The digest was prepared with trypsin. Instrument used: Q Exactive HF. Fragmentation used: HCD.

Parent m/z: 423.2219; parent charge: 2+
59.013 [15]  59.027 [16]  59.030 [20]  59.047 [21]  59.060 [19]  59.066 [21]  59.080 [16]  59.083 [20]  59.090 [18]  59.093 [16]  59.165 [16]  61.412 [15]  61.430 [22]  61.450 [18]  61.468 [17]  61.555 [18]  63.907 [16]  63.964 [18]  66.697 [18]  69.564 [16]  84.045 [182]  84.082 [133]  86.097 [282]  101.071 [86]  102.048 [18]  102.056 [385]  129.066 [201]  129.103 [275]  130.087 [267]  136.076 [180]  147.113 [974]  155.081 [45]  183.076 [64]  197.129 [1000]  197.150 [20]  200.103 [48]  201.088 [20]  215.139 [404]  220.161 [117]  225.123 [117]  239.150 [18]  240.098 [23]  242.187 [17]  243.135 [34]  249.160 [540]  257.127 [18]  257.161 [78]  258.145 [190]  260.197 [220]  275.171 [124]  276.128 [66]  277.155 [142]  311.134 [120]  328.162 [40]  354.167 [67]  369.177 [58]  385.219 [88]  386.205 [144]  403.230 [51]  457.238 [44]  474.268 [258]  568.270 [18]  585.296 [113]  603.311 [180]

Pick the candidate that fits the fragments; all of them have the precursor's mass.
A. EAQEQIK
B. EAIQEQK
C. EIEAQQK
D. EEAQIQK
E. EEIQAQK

Result: C, EIEAQQK. Matched ions (b and y): 3 for A, 3 for B, 6 for C, 2 for D and 3 for E.

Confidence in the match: 99%
Peaks accounted for: 84.05 is imm. E-H2O, 84.08 is imm. K-NH3, 86.10 is imm. L/I, 101.07 is imm. Q, 102.06 is a1, 129.10 is y1-H2O, 130.09 is y1-NH3, 147.11 is y1, 183.08 is int EA-H2O, 200.10 is int AQ, 201.09 is int EA, 215.14 is a2, 225.12 is b2-H2O, 243.14 is b2, 257.16 is y2-H2O, 258.15 is y2-NH3, 275.17 is y2, 328.16 is int AQQ, 354.17 is b3-H2O, 385.22 is y3-H2O, 386.21 is y3-NH3, 403.23 is y3, 457.24 is y4-NH3, 474.27 is y4, 585.30 is y5-H2O, 603.31 is y5